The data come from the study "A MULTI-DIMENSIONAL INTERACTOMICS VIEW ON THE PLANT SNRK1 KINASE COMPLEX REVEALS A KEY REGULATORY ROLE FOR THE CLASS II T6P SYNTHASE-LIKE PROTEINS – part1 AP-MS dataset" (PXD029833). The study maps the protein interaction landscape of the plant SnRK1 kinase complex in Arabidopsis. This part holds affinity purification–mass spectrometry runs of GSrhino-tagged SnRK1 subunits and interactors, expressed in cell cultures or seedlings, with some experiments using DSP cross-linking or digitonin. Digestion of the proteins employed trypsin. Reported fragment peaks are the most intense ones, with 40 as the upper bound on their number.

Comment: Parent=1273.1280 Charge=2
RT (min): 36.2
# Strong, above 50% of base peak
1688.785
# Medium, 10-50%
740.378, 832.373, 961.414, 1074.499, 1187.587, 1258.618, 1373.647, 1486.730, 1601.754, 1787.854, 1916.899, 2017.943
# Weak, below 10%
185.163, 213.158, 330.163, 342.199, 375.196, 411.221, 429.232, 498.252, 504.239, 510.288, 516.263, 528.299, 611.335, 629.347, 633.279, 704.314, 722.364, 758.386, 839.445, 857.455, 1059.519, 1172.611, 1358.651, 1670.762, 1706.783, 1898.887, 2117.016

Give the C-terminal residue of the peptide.
The residue is arginine (R).

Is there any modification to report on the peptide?
No, there is none to report.

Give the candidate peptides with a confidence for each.
1. VLESVTEVSDIDAIIEQAEEAER (confident, 99%)

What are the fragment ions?
375.20 (y3), 504.24 (y4), 633.28 (y5), 704.31 (y6), 832.37 (y7), 961.41 (y8), 1074.50 (y9), 1187.59 (y10), 1258.62 (y11), 1373.65 (y12), 1486.73 (y13), 1601.75 (y14), 1688.79 (y15), 1787.85 (y16), 1916.90 (y17), 2017.94 (y18), 2117.02 (y19), 213.16 (b2), 342.20 (b3), 429.23 (b4), 528.30 (b5), 629.35 (b6), 758.39 (b7), 857.46 (b8), 1059.52 (b10), 1358.65 (b13), 1670.76 (y15-H2O), 1898.89 (y17-H2O), 411.22 (b4-H2O), 510.29 (b5-H2O), 611.34 (b6-H2O), 740.38 (b7-H2O), 839.45 (b8-H2O), 185.16 (a2), 330.16 (LES internal)